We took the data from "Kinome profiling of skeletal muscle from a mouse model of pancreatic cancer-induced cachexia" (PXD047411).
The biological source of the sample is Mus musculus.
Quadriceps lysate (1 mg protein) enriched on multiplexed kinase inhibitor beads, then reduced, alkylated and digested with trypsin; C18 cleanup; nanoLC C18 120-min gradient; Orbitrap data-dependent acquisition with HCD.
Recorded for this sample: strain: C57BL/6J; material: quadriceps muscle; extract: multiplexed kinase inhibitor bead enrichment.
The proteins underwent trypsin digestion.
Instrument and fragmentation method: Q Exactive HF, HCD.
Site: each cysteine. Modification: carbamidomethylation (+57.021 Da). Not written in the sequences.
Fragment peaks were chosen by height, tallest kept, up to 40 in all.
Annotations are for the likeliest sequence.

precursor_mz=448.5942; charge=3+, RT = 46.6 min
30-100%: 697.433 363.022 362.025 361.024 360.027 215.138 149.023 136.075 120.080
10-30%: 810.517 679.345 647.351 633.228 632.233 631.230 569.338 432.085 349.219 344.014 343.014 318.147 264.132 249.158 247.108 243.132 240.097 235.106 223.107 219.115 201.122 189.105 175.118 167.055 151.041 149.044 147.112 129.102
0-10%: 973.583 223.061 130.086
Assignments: [(147.112, "y1"), (697.433, "y6"), (349.219, "y6²⁺"), (810.517, "y7"), (973.583, "y8"), (243.132, "b2"), (129.102, "y1-H2O"), (130.086, "y1-NH3"), (215.138, "a2"), (136.075, "imm(Y)")]
Peptide call: LEQYLPSRPLK, probability 99%
Mods: none; Elemental formula: C62H102N16O17; Theoretical neutral mass: 1342.7609 Da; Share of listed intensity explained: 32%; Backbone bonds with an ion: 5 of 10; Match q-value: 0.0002; Taxon: Mus musculus; Residues whose order the peaks leave open: L1-E2, P6-L10